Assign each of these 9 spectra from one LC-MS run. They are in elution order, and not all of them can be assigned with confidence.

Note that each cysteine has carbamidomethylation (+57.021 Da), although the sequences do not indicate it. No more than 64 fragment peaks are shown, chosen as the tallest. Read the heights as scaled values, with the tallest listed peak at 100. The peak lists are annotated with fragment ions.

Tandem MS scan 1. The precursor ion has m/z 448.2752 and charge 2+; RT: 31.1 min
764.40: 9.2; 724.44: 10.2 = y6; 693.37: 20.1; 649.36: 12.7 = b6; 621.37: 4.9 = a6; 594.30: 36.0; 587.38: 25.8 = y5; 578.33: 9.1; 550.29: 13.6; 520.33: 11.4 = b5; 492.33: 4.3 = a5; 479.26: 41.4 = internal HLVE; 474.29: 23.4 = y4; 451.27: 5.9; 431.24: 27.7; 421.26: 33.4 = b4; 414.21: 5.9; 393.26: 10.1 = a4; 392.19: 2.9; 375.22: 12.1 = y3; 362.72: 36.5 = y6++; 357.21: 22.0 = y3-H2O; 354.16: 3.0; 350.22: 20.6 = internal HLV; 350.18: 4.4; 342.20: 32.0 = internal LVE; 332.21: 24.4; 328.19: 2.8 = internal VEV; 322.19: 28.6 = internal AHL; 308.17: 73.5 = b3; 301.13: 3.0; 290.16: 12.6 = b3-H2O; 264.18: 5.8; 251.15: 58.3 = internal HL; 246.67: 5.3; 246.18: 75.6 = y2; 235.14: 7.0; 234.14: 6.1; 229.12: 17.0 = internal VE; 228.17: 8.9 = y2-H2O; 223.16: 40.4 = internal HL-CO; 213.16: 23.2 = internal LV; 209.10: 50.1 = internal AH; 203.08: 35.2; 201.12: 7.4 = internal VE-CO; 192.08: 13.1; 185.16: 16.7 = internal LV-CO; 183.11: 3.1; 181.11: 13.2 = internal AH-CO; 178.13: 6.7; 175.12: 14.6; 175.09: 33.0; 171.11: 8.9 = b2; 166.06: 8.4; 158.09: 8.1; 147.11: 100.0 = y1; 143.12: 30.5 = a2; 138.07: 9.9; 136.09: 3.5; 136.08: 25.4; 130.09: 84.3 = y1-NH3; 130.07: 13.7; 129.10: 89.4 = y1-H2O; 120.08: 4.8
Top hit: VAHLVEVK at M+1
Confidence: 0.99

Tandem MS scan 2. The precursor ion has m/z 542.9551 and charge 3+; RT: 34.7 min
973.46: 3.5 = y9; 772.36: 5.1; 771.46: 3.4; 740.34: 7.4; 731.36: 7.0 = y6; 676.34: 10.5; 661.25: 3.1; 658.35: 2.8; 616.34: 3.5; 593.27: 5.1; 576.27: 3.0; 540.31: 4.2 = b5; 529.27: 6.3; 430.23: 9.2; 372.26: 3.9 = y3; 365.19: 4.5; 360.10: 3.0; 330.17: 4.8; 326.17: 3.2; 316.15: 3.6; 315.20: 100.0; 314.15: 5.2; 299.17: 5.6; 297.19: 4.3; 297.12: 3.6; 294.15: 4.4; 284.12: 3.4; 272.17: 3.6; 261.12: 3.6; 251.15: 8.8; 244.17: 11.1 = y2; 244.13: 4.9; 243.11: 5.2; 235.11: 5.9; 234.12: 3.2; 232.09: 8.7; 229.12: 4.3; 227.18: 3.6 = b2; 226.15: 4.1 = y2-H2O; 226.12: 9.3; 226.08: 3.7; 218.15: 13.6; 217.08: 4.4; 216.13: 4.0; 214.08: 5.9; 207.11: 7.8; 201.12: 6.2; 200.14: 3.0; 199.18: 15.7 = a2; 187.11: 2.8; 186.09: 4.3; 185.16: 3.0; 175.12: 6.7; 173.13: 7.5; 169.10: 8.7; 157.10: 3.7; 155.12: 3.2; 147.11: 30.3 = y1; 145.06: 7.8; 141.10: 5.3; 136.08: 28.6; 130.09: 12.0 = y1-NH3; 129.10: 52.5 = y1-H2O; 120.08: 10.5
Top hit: LIQNAINGADEDKPK at M+1
Confidence: 0.99

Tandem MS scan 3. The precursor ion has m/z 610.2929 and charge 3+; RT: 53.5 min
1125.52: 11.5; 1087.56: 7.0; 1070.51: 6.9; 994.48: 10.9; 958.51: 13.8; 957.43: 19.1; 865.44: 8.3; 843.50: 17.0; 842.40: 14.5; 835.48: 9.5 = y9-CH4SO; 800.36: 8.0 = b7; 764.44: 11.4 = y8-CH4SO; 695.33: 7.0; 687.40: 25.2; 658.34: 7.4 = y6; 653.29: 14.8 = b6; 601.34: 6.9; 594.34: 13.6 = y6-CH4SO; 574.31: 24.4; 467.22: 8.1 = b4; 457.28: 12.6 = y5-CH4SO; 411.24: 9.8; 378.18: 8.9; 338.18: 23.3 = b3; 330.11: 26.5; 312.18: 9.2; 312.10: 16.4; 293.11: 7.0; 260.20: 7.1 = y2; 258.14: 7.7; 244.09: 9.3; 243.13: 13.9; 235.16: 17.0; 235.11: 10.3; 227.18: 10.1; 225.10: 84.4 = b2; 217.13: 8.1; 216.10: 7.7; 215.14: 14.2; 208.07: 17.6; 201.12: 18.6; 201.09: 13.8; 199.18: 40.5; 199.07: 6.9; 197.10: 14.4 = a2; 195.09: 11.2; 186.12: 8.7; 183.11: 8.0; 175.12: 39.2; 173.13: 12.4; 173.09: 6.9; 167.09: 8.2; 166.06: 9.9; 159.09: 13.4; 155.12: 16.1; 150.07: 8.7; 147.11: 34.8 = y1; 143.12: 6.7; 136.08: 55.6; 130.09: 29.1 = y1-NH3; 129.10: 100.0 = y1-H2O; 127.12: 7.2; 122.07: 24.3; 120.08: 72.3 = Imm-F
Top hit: SHLEADFEAGLHGM(+15.99)GIK at M+1
Confidence: 0.95

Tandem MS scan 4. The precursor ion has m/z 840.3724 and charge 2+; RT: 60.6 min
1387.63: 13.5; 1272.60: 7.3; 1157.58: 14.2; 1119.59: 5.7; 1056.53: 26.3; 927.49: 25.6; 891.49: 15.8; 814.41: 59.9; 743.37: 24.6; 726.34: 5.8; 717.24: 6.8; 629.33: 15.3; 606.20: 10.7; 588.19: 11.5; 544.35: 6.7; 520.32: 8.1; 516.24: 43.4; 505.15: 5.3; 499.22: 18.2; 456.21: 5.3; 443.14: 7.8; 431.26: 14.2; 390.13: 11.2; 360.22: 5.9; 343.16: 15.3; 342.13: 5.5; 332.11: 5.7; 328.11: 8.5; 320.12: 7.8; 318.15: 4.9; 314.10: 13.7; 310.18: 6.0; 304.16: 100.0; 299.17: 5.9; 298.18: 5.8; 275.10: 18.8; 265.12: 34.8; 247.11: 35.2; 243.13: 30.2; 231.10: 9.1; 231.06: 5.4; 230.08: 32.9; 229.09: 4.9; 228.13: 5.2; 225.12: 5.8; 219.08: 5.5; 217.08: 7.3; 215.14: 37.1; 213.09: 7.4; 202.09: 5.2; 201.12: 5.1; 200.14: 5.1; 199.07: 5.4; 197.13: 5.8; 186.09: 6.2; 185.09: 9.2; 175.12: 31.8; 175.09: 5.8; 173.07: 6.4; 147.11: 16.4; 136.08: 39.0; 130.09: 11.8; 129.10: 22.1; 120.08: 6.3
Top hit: no confident match

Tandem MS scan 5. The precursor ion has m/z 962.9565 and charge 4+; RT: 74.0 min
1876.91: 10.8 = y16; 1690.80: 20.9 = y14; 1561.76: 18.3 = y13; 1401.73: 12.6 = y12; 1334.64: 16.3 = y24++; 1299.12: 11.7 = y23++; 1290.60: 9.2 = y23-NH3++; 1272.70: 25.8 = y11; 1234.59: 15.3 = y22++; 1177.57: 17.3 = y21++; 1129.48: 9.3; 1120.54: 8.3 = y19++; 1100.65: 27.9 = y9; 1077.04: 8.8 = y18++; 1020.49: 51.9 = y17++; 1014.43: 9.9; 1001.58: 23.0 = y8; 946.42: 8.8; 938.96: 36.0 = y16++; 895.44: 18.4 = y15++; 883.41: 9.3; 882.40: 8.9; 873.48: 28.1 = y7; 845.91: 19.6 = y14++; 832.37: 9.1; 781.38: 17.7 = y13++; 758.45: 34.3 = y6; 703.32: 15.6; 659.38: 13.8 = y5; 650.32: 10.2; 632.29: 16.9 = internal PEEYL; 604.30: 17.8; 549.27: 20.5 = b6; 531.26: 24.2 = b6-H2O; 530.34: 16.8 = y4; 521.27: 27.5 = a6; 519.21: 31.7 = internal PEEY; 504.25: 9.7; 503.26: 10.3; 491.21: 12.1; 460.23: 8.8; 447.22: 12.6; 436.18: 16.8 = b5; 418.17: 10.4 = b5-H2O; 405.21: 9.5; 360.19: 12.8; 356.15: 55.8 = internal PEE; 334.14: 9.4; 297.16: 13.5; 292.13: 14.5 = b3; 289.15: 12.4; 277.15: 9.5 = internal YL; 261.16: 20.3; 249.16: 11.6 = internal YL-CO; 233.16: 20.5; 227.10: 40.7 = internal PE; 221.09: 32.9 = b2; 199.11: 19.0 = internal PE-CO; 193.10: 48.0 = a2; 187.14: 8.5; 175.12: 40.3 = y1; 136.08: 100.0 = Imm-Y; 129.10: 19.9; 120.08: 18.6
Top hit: GYASGIPEEYLAENGGSIYSVECEGDVKDVENLKR at M+1
Confidence: 0.99

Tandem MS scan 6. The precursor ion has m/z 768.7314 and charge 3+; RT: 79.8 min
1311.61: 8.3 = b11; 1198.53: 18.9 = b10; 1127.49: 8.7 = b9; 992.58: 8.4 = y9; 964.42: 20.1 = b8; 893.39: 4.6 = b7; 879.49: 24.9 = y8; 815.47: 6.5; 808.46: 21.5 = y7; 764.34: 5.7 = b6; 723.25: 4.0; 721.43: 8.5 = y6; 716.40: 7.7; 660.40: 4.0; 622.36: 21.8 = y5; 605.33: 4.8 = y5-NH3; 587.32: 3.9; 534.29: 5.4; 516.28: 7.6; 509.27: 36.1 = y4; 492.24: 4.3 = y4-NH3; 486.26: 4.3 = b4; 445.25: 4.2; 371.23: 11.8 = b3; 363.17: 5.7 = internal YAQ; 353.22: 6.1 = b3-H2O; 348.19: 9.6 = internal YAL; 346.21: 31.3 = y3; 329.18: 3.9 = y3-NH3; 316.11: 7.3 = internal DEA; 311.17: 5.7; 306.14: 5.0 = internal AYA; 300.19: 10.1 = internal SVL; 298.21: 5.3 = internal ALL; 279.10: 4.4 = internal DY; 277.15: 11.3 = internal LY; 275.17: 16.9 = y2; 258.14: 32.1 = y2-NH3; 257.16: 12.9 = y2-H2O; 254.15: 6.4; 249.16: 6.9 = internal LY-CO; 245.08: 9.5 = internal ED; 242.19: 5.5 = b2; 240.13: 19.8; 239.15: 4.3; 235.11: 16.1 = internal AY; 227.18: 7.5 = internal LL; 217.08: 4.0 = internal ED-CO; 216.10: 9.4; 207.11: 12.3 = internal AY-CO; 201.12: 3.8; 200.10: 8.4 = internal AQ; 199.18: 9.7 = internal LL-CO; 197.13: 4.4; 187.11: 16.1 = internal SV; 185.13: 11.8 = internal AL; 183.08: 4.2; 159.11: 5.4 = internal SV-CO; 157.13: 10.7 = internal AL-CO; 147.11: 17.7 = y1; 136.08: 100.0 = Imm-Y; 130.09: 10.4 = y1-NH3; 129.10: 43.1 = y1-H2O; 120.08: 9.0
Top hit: LKEDYDEAYALLASVLYAQK at M+1
Confidence: 0.99

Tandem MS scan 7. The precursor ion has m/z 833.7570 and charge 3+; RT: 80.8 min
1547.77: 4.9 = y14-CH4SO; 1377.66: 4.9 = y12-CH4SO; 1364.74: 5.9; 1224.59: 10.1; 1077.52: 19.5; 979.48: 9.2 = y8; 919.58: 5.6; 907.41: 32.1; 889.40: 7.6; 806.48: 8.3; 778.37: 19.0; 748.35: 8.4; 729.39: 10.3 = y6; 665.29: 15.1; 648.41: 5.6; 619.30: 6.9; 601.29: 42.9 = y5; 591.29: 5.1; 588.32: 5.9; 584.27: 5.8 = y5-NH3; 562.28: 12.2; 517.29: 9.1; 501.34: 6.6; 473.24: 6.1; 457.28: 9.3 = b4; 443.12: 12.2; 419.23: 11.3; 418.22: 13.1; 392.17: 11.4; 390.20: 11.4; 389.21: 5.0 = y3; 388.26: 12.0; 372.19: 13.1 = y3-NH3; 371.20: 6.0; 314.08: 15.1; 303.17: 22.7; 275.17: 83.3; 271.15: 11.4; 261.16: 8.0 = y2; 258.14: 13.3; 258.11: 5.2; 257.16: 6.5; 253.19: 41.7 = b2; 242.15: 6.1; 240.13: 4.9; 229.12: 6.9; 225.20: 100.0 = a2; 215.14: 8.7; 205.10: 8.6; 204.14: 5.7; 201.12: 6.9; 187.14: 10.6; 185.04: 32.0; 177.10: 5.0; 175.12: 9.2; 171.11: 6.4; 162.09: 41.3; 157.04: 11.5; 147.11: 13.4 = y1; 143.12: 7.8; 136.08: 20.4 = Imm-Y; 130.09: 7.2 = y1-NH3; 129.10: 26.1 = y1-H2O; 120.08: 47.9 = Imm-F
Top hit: (+26.02)-LLFGFGNIGIM(+15.99)TDVSYKPDQNK
Confidence: 0.40
Next best: something else, 0.60

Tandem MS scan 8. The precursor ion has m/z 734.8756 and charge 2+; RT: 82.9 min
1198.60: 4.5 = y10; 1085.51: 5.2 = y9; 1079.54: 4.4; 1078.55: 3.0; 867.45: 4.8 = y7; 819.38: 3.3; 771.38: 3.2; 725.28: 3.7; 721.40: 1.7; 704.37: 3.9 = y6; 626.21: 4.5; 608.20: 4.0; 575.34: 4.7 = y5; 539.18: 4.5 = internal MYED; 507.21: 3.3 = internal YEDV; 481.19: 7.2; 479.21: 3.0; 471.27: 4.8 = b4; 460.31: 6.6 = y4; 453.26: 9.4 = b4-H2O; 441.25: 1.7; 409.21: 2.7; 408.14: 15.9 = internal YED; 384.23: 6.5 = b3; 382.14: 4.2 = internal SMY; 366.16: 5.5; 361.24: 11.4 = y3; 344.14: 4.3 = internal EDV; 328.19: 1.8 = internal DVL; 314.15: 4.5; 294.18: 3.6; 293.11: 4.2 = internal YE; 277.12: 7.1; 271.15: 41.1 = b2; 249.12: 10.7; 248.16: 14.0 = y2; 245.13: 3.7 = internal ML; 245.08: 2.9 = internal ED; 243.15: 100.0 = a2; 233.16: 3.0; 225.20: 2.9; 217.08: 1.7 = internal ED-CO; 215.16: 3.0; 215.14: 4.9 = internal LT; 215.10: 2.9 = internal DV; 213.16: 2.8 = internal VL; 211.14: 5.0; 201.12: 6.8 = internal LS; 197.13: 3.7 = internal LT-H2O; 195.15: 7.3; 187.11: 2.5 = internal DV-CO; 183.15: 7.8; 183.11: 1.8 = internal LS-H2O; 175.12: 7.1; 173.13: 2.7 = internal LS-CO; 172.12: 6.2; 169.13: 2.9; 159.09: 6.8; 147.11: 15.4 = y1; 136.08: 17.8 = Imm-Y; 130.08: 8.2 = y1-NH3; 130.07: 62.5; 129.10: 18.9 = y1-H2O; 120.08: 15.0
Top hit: (+26.02)-LMLSMYEDVLTK
Confidence: 0.85
Next best: something else, 0.15

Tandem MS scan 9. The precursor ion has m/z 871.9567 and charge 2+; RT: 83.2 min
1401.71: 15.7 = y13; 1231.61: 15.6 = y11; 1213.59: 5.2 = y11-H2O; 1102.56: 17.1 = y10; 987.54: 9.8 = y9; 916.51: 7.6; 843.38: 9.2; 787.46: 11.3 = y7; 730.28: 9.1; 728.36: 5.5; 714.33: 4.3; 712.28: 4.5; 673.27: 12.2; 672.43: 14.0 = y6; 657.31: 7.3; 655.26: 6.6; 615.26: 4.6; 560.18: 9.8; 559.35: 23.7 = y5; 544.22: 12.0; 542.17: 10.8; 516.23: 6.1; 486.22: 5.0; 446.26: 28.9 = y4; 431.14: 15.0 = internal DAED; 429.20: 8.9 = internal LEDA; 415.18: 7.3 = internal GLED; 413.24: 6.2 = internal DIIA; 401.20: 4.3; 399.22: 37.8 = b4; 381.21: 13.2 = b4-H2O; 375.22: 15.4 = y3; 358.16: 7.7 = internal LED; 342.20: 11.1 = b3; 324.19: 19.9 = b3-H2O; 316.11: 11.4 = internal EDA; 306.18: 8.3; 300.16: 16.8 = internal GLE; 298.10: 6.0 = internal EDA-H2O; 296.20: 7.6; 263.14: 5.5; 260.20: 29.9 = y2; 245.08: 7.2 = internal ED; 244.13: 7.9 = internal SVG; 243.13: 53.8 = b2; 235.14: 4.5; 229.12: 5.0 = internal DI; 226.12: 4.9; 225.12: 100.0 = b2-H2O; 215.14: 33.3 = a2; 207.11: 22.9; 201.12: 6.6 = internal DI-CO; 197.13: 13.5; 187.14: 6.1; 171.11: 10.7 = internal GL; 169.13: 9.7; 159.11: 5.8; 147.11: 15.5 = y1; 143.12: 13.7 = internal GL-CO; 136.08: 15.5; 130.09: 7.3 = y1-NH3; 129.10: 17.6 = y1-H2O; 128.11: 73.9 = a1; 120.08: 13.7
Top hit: (+42.01)-LSVGLEDAEDIIADLK
Confidence: 0.85
Next best: something else, 0.15

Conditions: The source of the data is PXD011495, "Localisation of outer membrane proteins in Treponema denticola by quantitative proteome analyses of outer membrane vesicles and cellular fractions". The material is from Treponema denticola ATCC 35405. Label-free proteomics of Treponema denticola outer membrane vesicles and cellular fractions to localise outer membrane proteins and lipoproteins. Whole cell samples are compared with other fractions across replicates. The protease here was trypsin. Instrument used: Q Exactive.